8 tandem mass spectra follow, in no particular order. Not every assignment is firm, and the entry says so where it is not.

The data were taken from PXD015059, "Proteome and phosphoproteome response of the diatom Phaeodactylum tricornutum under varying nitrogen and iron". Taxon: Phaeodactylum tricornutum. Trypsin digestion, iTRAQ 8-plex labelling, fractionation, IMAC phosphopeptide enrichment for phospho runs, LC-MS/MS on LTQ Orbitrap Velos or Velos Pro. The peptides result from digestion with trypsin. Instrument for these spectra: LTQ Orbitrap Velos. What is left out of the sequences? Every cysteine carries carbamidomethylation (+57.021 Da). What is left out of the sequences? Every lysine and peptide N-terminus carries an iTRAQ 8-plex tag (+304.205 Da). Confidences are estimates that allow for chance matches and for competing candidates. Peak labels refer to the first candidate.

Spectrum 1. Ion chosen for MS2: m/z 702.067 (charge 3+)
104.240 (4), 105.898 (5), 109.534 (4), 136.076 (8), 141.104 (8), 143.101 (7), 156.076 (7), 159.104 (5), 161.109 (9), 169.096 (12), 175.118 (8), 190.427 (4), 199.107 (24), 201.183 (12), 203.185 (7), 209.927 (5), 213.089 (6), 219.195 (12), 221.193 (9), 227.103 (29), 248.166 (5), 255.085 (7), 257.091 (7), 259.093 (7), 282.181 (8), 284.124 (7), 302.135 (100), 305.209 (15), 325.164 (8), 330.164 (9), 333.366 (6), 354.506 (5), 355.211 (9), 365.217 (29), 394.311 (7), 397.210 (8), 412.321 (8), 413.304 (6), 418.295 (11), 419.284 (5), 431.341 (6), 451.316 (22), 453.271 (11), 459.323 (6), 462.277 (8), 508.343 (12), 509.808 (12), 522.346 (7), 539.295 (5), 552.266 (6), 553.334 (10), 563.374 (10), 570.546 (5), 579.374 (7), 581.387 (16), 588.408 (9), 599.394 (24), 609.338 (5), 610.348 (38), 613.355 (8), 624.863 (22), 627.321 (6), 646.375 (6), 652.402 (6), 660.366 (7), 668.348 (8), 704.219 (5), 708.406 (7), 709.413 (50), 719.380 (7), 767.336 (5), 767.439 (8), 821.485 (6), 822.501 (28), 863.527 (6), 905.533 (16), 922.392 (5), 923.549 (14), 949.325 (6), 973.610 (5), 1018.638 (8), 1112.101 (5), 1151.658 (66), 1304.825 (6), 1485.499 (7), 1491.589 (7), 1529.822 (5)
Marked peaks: 282.181 [PAL internal] | 284.124 [y3-H2O] | 302.135 [y3] | 330.164 [TLD internal] | 397.210 [LDPA internal] | 553.334 [PALTVA internal] | 610.348 [b3] | 709.413 [b4] | 822.501 [b5] | 905.533 [b6-H2O] | 923.549 [b6] | 1151.658 [b8]
Proposed peptide: SFAVLTLDPALTVAVPEG (high, 90%)
Modified residues: only the fixed ones | Matched intensity: 35%

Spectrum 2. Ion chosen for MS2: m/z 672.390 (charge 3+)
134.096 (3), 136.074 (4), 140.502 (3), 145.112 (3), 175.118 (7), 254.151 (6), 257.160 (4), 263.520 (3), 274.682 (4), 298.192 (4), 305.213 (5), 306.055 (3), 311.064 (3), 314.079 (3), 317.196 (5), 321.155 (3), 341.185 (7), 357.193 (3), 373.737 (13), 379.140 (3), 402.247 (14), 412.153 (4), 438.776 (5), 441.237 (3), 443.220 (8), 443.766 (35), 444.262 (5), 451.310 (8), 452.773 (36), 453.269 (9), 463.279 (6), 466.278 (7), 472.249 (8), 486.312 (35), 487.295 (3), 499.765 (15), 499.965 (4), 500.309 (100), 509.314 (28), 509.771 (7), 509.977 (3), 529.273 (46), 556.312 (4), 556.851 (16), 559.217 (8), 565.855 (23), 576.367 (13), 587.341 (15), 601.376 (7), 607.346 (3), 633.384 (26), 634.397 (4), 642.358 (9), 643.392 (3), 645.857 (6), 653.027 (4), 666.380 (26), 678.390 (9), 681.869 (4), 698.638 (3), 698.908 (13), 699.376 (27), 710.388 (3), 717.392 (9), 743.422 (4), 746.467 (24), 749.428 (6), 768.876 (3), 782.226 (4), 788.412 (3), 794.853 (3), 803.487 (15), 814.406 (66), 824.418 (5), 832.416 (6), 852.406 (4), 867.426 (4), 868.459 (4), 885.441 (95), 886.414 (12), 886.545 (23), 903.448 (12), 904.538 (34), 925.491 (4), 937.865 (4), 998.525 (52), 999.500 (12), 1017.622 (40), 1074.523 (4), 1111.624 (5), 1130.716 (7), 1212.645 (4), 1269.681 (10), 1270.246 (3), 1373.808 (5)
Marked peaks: 175.118 [y1] | 257.160 [y2-NH3] | 305.213 [tag ion] | 341.185 [y7-H2O++] | 443.220 [y9++] | 463.279 [b2] | 472.249 [y4] | 499.765 [y10++] | 529.273 [y5] | 556.312 [y11++] | 576.367 [b3] | 633.384 [b4] | 642.358 [y6] | 666.380 [p-H2O+++] | 699.376 [y7] | 746.467 [b5] | 803.487 [b6] | 814.406 [y8] | 867.426 [y9-H2O] | 885.441 [y9] | 886.545 [b7-H2O] | 904.538 [b7] | 998.525 [y10] | 1017.622 [b8] | 1111.624 [y11] | 1130.716 [b9] | 1212.645 [y12] | 1269.681 [y13] | 1373.808 [b12]
Proposed peptide: SAIGIGTLLADGLGDT[Dehydrated]VR (moderate, 70%); else SAIGIGTLLADGLGD[Dehydrated]TVR (very low, 20%)
The doubt is over which residue is modified.

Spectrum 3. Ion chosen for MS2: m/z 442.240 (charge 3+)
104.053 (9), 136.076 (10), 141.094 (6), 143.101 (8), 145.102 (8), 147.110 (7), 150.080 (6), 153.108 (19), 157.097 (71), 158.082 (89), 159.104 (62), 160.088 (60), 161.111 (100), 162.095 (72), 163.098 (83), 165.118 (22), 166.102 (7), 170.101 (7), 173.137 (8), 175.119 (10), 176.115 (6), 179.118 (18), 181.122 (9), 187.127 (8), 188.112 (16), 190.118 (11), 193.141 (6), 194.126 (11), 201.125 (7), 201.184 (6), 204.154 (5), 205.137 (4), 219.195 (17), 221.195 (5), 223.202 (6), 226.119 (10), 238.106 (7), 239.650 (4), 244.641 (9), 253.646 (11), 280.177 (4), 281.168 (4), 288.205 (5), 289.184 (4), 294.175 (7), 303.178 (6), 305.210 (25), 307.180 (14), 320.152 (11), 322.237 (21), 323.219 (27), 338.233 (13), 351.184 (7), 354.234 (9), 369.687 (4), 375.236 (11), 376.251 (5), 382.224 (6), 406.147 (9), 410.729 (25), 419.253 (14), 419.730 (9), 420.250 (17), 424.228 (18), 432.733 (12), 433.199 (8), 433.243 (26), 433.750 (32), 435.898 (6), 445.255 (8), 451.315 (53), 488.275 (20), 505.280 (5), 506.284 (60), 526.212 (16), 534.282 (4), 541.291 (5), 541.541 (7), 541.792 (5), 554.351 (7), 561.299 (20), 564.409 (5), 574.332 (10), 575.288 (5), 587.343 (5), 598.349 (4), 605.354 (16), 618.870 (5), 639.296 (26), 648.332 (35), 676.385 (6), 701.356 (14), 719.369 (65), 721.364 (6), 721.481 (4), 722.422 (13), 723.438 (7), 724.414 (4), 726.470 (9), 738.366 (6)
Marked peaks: 175.119 [y1] | 305.210 [tag ion] | 351.184 [y7-H2O++] | 419.253 [b1] | 488.275 [b2-H2O] | 506.284 [b2] | 561.299 [y5] | 587.343 [b3-H2O] | 605.354 [b3] | 648.332 [y6] | 676.385 [b4] | 701.356 [y7-H2O] | 719.369 [y7]
Proposed peptide: NSVASGSLER via the M+1 peak (very high, 99%)
Modified residues: only the fixed ones | Matched intensity: 18%

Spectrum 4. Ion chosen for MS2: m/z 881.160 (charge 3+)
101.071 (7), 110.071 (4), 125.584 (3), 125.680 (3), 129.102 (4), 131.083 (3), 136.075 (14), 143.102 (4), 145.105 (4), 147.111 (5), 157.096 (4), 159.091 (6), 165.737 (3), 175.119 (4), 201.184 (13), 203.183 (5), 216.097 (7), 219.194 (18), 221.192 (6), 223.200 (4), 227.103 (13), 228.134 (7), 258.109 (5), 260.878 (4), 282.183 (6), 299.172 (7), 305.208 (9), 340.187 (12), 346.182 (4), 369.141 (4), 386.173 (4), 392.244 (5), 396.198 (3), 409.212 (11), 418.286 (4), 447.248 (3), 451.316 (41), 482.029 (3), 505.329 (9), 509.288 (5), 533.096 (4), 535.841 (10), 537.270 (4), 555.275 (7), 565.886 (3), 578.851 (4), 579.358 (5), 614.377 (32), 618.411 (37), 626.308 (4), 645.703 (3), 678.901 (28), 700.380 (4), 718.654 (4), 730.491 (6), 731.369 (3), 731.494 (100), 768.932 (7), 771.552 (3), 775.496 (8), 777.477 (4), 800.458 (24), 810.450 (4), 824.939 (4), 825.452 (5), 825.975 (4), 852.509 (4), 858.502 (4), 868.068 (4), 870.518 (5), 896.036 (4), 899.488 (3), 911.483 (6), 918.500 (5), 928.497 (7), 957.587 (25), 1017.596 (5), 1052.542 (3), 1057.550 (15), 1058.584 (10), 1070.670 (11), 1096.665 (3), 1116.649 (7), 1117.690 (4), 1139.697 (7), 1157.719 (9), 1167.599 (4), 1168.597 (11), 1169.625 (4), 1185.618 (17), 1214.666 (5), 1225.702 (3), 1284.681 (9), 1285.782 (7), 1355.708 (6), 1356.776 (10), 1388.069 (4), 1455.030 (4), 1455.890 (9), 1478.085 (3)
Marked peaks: 101.071 [immonium Q] | 136.075 [immonium Y] | 159.091 [immonium W] | 216.097 [SQ internal] | 227.103 [PE internal] | 228.134 [VQ internal] | 258.109 [QE internal] | 299.172 [QAV internal] | 340.187 [LPE internal] | 392.244 [b1] | 451.316 [y1] | 505.329 [b2] | 555.275 [PELSQ internal] | 614.377 [y2] | 618.411 [b3] | 626.308 [PELSQA internal] | 731.494 [b4] | 800.458 [y3] | 911.483 [y4-NH3] | 957.587 [b6] | 1057.550 [y5] | 1070.670 [b7] | 1139.697 [b8-H2O] | 1157.719 [b8] | 1167.599 [y6-H2O] | 1168.597 [y6-NH3] | 1185.618 [y6] | 1284.681 [y7] | 1355.708 [y8]
Proposed peptide: SLLLPELSQAVQEQWYK via the M+1 peak (very high, 99%)
Modified residues: only the fixed ones | Matched intensity: 54%

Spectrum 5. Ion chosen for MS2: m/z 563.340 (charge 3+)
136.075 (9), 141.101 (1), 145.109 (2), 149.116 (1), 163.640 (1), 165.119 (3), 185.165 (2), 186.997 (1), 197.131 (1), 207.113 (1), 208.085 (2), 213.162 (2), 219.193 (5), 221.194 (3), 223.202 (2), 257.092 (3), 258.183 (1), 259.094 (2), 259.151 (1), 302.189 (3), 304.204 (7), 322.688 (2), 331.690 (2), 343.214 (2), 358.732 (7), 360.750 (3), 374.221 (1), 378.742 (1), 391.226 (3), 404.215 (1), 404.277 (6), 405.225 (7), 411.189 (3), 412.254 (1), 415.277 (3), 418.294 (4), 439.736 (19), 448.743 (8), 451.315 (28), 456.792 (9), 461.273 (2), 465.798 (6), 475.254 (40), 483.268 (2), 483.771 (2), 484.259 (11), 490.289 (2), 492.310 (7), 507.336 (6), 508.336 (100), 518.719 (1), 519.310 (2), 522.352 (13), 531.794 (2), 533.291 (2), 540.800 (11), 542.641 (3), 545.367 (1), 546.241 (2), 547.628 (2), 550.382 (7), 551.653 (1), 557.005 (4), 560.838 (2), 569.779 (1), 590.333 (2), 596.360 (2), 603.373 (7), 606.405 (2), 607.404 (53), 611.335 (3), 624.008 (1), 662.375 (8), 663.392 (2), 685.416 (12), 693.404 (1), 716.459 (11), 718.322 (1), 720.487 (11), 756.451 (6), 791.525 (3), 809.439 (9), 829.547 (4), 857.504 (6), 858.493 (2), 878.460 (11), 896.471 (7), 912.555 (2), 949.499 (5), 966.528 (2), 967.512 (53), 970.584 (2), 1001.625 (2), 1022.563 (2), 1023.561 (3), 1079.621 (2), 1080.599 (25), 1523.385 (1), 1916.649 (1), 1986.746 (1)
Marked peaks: 304.204 [y3++] | 360.750 [y4++] | 404.277 [b1] | 451.315 [y1] | 508.336 [y2] | 607.404 [y3] | 662.375 [b5] | 720.487 [y4] | 791.525 [y5] | 809.439 [b6] | 878.460 [b7-H2O] | 896.471 [b7] | 949.499 [b8-H2O] | 967.512 [b8] | 1080.599 [b9]
Proposed peptide: VGGSGFSALVGK via the M+1 peak (very high, 99%)
Modified residues: only the fixed ones | Matched intensity: 50%

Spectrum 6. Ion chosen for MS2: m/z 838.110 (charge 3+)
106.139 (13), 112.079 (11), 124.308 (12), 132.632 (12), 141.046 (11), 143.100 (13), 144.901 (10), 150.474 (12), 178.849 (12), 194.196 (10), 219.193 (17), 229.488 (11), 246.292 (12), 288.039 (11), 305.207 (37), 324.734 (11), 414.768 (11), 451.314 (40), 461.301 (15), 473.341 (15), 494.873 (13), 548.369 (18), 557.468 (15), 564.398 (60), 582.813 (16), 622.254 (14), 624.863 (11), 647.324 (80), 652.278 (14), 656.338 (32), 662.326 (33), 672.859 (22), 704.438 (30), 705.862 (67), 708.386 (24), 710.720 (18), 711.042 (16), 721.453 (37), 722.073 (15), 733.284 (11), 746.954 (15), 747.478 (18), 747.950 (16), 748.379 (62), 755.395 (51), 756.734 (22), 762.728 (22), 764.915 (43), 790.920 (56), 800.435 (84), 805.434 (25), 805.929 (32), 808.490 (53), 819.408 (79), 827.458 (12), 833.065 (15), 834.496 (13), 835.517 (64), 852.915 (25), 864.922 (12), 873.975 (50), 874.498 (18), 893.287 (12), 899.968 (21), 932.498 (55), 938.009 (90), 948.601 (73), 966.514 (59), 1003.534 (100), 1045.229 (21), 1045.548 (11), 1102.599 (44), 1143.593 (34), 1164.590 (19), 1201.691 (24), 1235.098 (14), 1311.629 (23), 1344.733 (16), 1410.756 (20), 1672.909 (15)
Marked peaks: 461.301 [b2] | 721.453 [b4] | 748.379 [y6] | 808.490 [b5] | 819.408 [y7] | 852.915 [y16++] | 932.498 [y8] | 1003.534 [y9] | 1102.599 [y10] | 1201.691 [y11]
Proposed peptide: GVFLSPDGSM[Oxidation]VVAIASNCLVR (high, 90%)
Modified residues: oxidation on M10 | Matched intensity: 22%

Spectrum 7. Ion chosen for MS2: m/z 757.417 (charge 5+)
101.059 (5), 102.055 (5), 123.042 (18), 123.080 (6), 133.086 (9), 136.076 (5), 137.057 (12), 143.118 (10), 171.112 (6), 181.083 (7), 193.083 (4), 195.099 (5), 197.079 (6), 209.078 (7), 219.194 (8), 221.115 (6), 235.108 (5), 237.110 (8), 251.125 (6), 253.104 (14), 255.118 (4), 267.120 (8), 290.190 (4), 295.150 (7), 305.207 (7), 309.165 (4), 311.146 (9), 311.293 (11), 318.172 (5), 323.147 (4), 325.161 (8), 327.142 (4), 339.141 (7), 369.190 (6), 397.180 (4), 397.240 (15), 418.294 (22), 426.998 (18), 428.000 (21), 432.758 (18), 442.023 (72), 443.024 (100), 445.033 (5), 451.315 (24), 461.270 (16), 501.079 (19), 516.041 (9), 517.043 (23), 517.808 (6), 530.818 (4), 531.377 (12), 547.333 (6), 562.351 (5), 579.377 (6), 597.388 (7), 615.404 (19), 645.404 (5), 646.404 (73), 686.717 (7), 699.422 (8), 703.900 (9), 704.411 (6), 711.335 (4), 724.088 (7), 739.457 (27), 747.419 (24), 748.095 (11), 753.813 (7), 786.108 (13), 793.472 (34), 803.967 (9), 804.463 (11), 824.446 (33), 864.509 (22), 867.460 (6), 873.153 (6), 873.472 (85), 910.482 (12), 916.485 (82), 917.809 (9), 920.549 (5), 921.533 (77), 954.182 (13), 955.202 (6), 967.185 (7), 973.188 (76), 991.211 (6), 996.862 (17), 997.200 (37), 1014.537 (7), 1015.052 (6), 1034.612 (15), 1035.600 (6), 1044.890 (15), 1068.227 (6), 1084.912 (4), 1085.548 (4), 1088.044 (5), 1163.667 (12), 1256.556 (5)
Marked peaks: 102.055 [immonium E] | 143.118 [GL-CO internal] | 171.112 [GL internal] | 290.190 [y2++] | 418.294 [b1] | 451.315 [y1] | 531.377 [b2] | 562.351 [y2-NH3] | 579.377 [y2] | 646.404 [b3] | 703.900 [y10++] | 724.088 [y16+++] | 747.419 [y11++] | 786.108 [y18+++] | 793.472 [b4] | 803.967 [y12++] | 804.463 [y12++ isotope] | 824.446 [y19+++] | 864.509 [b5] | 873.472 [y20+++] | 916.485 [y21+++] | 921.533 [b6] | 954.182 [y22+++] | 973.188 [y23+++] | 996.862 [y24+++] | 997.200 [y24+++ isotope] | 1014.537 [b15++] | 1034.612 [b7] | 1068.227 [b26+++] | 1163.667 [b8]
Proposed peptide: LLDFAGLEFDDAIRFFLSGFRLPGEAQK via the M+2 peak (very high, 99%)
Modified residues: only the fixed ones | Matched intensity: 50%

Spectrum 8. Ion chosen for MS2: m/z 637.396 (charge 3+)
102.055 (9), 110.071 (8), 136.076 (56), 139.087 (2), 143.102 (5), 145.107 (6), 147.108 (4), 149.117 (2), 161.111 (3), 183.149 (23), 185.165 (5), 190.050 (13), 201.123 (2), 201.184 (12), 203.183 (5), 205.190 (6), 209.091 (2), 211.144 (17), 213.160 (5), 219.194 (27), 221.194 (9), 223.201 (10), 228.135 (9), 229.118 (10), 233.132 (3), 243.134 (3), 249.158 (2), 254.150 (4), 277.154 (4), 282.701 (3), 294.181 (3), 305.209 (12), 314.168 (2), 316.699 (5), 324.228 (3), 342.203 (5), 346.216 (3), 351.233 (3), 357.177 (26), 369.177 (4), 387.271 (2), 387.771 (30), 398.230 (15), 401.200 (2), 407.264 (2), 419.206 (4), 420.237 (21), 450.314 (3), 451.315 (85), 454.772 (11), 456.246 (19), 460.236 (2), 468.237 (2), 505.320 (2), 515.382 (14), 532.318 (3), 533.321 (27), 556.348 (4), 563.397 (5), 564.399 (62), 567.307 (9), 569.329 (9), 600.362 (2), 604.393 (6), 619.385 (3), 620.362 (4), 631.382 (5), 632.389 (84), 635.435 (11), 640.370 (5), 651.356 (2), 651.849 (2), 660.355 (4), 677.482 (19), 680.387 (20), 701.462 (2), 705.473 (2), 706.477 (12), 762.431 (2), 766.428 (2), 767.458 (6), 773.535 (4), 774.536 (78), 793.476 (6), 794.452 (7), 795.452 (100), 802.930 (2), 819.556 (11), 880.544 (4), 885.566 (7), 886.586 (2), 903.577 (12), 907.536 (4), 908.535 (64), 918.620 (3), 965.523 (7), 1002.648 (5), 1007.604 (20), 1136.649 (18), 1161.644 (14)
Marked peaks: 102.055 [immonium E] | 136.076 [immonium Y] | 183.149 [PL-CO internal] | 185.165 [LV-CO internal] | 201.123 [VE-CO internal] | 211.144 [PL internal] | 213.160 [LV internal] | 229.118 [VE internal] | 249.158 [YL-CO internal] | 277.154 [YL internal] | 282.701 [y2++] | 305.209 [tag ion] | 324.228 [PLL internal] | 342.203 [LVE internal] | 387.771 [y4++] | 420.237 [b1] | 451.315 [y1] | 533.321 [b2] | 564.399 [y2] | 604.393 [a3] | 631.382 [y8-NH3++] | 632.389 [b3] | 677.482 [y3] | 767.458 [a4] | 774.536 [y4] | 795.452 [b4] | 880.544 [a5] | 885.566 [y5-H2O] | 903.577 [y5] | 908.535 [b5] | 1002.648 [y6] | 1007.604 [b6] | 1136.649 [b7]
Proposed peptide: DLVYLVEPLLK (very high, 99%)
Modified residues: only the fixed ones | Matched intensity: 66%